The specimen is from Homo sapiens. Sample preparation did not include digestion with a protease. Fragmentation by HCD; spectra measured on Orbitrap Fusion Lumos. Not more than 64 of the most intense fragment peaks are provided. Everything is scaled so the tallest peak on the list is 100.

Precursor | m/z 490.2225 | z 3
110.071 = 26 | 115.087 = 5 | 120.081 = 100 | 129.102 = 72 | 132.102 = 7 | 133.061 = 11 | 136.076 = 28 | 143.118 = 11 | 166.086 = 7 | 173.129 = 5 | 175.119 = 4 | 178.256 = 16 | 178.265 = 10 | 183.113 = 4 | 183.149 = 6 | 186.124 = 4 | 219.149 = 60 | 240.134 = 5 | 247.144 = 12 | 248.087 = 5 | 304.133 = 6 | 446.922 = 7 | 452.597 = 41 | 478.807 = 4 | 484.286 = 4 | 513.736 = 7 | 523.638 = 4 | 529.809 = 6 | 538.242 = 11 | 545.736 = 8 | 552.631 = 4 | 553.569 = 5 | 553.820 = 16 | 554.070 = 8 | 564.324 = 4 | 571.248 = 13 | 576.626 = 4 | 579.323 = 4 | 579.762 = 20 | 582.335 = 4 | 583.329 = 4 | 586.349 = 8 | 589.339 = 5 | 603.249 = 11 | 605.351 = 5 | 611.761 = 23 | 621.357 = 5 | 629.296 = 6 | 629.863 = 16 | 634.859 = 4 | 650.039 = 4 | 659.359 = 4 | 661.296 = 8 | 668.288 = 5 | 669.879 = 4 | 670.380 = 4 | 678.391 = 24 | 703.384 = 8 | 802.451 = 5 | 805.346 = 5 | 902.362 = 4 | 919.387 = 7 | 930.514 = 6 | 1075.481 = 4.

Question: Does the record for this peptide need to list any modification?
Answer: Yes, the peptide is modified: oxidation on M3.

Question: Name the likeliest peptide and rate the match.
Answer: FVM(ox)GVNHEKYDN
Estimated probability: 99%

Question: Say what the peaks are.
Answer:
imm. H	110.071
imm. F	120.081
y1	133.061
imm. Y	136.076
a2	219.149
b2	247.144
y2	248.087
int(VM(ox)G)	304.133
y9^2	538.242
y10-CH4SO^2	579.762
y10-NH3^2	603.249
y10^2	611.761
y11-CH4SO^2	629.296
y11^2	661.296
y5	668.288
y6	805.346
y7-NH3	902.362
y7	919.387
y9	1075.481

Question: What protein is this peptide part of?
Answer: Glyceraldehyde-3-phosphate dehydrogenase (GAPDH, P04406), residues 131 to 142.